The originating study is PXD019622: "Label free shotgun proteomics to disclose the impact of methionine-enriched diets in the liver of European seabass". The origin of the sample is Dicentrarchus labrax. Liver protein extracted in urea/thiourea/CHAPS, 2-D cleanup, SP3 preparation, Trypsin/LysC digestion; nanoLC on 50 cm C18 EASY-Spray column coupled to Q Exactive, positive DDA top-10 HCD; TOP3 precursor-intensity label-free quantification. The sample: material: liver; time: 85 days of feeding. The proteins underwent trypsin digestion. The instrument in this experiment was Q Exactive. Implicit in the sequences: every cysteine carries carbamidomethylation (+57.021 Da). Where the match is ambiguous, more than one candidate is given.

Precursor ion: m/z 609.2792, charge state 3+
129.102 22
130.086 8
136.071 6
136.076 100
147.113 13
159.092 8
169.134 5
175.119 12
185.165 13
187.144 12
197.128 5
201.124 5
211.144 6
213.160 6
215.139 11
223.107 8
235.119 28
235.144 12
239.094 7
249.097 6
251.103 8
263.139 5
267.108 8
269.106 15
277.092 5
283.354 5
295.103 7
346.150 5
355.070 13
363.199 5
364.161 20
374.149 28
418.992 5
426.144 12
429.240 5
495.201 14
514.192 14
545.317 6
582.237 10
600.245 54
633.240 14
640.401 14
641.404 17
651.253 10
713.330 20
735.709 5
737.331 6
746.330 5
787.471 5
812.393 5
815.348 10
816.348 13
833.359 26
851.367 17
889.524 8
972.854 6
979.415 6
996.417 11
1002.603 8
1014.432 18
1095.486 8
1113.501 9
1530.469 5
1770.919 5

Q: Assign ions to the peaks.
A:
y3 +HMS	374.149
y5 +PE	600.245
y6 +L	713.330
y7 +V	812.393
b2 +HP	235.119
b5 +WDD	651.253
b7 +IS	851.367
b8 +Y	1014.432
b9 +V	1113.501
y5-H2O	582.237
b5-H2O	633.240
b6-H2O	746.330
b7-H2O	833.359
b8-H2O	996.417
b9-H2O	1095.486
int. VL-CO	185.165
int. IS	201.124
int. LP	211.144
int. VL	213.160
int. SY-CO	223.107
int. YV-CO	235.144
int. EH-H2O	249.097
int. SY	251.103
int. YV	263.139
int. EH	267.108
int. HM	269.106
int. PEH-H2O	346.150
int. PEH	364.161
int. PEHM	495.201
int. PWDD	514.192
imm Y	136.076
imm W	159.092

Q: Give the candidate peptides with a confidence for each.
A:
1) HPWDDISYVLPEHMS (confident)